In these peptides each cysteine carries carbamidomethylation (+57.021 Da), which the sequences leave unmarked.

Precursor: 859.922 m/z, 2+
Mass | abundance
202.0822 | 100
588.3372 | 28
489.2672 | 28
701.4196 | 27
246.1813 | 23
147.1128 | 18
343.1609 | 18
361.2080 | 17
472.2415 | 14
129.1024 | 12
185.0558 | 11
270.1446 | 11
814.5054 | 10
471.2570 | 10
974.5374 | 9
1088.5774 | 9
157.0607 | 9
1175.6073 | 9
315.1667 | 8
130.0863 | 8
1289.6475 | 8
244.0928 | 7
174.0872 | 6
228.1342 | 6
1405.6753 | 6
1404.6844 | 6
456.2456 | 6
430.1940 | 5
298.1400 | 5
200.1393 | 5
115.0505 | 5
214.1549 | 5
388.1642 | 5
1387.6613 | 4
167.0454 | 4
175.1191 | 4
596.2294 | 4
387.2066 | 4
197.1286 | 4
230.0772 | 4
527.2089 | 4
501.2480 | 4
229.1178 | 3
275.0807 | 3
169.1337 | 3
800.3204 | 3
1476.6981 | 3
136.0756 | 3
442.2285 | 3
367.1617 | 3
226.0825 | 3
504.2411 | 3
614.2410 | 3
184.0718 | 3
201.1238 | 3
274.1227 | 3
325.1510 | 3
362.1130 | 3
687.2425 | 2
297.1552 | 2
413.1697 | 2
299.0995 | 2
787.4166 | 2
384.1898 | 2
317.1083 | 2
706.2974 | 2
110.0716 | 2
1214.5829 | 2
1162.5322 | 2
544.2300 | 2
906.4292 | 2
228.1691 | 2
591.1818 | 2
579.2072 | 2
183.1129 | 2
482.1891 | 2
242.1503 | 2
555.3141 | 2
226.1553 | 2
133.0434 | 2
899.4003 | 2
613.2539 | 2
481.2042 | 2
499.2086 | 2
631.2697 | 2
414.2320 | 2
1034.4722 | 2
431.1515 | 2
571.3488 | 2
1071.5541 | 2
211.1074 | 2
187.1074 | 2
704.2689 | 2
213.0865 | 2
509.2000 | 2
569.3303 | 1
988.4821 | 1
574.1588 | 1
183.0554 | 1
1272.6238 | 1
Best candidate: SNIDNSNCILVQDVK
Estimated probability: 99%
Modifications: only the fixed ones; Molecular formula: C70H119N21O27S; Matched intensity: 78%; Bonds covered: 13 of 14; Precursor neutral mass: 1717.829 Da; Stretches of unproven order: S1-N2
Peak assignments: 147.1128 -> y1; 246.1813 -> y2; 361.2080 -> y3; 489.2672 -> y4; 588.3372 -> y5; 701.4196 -> y6; 814.5054 -> y7; 974.5374 -> y8; 1088.5774 -> y9; 1175.6073 -> y10; 1289.6475 -> y11; 1404.6844 -> y12; 202.0822 -> b2; 315.1667 -> b3; 430.1940 -> b4; 631.2697 -> b6; 129.1024 -> y1-H2O; 130.0863 -> y1-NH3; 228.1691 -> y2-H2O; 471.2570 -> y4-H2O; 472.2415 -> y4-NH3; 1071.5541 -> y9-NH3; 1272.6238 -> y11-NH3; 1387.6613 -> y12-NH3; 184.0718 -> b2-H2O; 185.0558 -> b2-NH3; 297.1552 -> b3-H2O; 298.1400 -> b3-NH3; 413.1697 -> b4-NH3; 527.2089 -> b5-NH3; 613.2539 -> b6-H2O; 614.2410 -> b6-NH3; 174.0872 -> a2; 200.1393 -> NI-CO internal; 201.1238 -> ID-CO internal; 228.1342 -> NI internal; 229.1178 -> ID internal; 230.0772 -> DN internal; 244.0928 -> QD internal; 274.1227 -> CI internal; 275.0807 -> NC internal; 299.0995 -> DNS-H2O internal; 317.1083 -> DNS internal; 343.1609 -> NID internal; 362.1130 -> SNC internal; 387.2066 -> CIL internal; 388.1642 -> NCI internal; 431.1515 -> DNSN internal; 442.2285 -> VQDV internal; 456.2456 -> LVQD internal; 501.2480 -> NCIL internal; 133.0434 -> immonium C(cam)

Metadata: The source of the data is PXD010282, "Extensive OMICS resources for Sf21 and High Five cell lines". The study's record names Spodoptera frugiperda and Trichoplusia ni. Conditions of this sample: strain: Sf21; material: cells; extract: tryptic peptides, high pH reversed-phase prefractionated; method: MaxQuant Andromeda peak list, HCD FTMS. The proteins were cleaved with trypsin. Fragment m/z values are singly charged equivalents where a charge could be assigned, and as recorded otherwise.